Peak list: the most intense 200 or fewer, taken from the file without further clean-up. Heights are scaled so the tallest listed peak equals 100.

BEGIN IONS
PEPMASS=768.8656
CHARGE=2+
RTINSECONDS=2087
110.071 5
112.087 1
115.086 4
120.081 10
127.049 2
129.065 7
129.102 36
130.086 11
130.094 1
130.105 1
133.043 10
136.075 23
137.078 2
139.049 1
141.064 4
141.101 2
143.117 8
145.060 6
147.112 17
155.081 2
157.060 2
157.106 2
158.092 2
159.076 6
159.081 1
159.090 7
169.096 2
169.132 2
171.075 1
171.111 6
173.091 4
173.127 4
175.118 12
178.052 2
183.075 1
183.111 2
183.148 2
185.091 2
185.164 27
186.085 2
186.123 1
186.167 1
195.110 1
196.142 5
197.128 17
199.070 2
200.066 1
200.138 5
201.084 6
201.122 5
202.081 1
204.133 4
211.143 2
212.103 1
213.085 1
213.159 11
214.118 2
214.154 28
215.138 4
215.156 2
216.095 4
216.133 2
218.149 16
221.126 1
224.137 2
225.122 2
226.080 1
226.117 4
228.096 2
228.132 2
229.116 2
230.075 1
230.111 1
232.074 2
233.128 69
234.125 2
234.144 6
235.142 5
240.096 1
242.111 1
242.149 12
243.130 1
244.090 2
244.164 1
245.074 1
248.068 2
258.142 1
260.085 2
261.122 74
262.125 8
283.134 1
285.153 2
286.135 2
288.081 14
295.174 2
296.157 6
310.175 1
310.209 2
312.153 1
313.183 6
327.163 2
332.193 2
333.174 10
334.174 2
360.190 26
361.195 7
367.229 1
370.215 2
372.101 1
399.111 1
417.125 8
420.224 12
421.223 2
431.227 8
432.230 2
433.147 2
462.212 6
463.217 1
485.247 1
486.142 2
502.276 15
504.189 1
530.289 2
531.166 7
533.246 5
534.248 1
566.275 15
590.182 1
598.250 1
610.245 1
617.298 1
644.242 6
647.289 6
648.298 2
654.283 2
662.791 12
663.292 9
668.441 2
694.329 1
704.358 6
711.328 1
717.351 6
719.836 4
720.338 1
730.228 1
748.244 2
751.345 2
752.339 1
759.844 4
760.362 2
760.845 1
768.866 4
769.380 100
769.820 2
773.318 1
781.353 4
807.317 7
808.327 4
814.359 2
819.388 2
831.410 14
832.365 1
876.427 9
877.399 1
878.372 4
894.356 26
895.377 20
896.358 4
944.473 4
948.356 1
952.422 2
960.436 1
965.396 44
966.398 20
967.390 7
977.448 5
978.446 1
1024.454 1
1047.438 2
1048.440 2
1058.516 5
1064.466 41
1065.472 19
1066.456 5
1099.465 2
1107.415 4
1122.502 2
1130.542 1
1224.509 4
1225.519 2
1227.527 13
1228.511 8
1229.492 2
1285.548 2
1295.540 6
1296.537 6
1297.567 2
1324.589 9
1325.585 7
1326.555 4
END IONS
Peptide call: QIAC[+57.0215]STGDNGIWSK
Confidence in the match: 90%
Competing matches: none
Error: +8.3 ppm
Backbone bonds with an ion: 7 of 13
Protein match: VWFA domain-containing protein (PHATRDRAFT_49215, B7G9V1)
Protein positions: 366-379
Stretches of unproven order: Q1-I2, C4-T6, D8-I11
Peak assignments:
mz,ion
129.102,y1-H2O
130.086,y1-NH3
130.105,y1-H2O iso1
133.043,imm(C(cam))
147.112,y1
159.090,imm(W)
214.154,a2
215.156,a2 iso1
216.133,y2-H2O
224.137,b2-H2O
225.122,b2-NH3
234.144,y2
242.149,b2
295.174,b3-H2O
296.157,b3-NH3
313.183,b3
420.224,y3
421.223,y3 iso1
759.844,prec-H2O++
819.388,y7
876.427,y8
960.436,y9-NH3
1099.465,b11-H2O
1285.548,b12-H2O

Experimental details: Sample: Phaeodactylum tricornutum. Sample conditions: material: cells. Digestion enzyme: trypsin. MS instrument: Q Exactive Plus.